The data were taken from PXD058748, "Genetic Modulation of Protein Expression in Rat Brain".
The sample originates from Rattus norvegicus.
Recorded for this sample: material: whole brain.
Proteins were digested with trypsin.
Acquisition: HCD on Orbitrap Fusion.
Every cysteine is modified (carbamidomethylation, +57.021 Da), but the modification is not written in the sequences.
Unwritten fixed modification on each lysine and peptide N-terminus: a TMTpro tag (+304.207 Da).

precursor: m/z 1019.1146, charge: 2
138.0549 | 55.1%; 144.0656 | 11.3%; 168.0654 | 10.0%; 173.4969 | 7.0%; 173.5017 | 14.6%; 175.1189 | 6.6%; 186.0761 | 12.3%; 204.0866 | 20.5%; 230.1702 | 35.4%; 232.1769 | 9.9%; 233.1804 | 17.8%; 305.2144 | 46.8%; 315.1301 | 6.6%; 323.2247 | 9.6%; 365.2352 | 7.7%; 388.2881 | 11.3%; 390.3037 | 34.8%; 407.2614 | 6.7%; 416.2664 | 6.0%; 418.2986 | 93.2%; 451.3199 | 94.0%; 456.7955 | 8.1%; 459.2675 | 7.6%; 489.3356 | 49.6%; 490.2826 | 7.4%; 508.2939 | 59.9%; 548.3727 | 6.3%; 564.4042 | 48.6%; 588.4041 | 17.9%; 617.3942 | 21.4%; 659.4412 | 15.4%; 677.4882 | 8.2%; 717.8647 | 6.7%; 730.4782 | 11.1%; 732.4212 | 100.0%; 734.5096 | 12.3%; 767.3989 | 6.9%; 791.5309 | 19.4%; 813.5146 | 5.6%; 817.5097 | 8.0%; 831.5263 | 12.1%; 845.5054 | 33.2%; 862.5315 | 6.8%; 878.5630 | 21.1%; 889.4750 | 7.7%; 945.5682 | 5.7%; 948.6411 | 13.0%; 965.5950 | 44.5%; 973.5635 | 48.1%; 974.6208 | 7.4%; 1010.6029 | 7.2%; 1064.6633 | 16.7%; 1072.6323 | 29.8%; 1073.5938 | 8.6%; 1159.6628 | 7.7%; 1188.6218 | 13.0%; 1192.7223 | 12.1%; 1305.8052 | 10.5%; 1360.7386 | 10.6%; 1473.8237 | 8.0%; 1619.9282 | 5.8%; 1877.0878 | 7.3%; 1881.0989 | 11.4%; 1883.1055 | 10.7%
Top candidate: LAQDIQVSSGGILK
Match confidence: 99%
PTMs: only the fixed ones
Chemical formula: C78[13C]14H159N19[15N]4O27
Monoisotopic mass: 2036.2127 Da
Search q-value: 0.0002
Taxon: Rattus norvegicus
Precursor neutral mass: 2036.215 Da
Residues whose order the peaks leave open: none
Annotation:
b4 732.42
y1 451.32
b1 418.30
b2 489.34
y2 564.40
b6 973.56
whole tag 305.21
y7 965.60
a1 390.30
b5 845.51
b7 1072.63
b3 617.39
y6 878.56
y5 791.53
y8 1064.66
y4 734.51
y9 1192.72
b11 1360.74
y10 1305.81
y3 677.49
a5 817.51
b12 1473.82
b8 1159.66
parent-NH3++ 1010.60
int AQD 315.13
y13 1619.93
a6 945.57